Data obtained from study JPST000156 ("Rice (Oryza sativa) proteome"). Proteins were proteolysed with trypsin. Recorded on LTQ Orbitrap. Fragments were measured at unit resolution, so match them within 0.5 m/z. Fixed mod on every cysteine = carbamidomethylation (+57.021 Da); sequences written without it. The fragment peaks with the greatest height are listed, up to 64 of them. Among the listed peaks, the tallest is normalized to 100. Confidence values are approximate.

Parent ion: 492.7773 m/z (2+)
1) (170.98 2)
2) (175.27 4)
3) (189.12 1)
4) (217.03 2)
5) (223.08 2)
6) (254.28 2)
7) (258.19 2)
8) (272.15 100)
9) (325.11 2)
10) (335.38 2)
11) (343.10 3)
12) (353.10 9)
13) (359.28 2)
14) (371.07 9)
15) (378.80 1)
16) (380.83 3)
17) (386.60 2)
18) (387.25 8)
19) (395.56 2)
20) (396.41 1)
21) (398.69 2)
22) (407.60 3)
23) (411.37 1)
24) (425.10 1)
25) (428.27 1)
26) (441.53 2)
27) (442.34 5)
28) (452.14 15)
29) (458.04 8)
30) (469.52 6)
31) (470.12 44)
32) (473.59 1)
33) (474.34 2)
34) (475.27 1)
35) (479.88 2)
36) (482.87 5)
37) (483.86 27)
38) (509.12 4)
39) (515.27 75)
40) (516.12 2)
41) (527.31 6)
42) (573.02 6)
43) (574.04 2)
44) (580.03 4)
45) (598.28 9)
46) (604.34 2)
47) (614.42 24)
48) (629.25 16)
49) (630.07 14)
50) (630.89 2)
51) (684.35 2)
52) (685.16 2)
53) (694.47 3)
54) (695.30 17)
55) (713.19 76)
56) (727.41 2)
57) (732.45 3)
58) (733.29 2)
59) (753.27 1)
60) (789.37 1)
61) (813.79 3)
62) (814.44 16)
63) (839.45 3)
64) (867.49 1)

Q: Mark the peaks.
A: 170.98 (b2), 175.27 (y1), 254.28 (y2-H2O), 272.15 (y2), 343.10 (a4), 353.10 (b4-H2O), 371.07 (b4), 387.25 (y3), 442.34 (a5), 452.14 (b5-H2O), 458.04 (y4), 470.12 (b5), 483.86 (precursor-H2O(2+)), 515.27 (y5), 516.12 (y5 isotope), 527.31 (b6), 598.28 (b7), 614.42 (y6), 695.30 (b8-H2O), 713.19 (b8), 727.41 (y7), 814.44 (y8)

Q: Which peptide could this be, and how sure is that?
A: VASLVGADPR
Confidence: 0.99

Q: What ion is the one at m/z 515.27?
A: The ion y5 accounts for m/z 515.27: the last 5 residues (GADPR), charge 1+.

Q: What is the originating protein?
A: cysteine desulfurase (Os09g0338400, Q6ERL4), residues 111 to 120.

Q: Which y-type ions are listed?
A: y1, y2, y3, y4, y5, y6, y7 and y8.

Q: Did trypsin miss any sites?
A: Zero.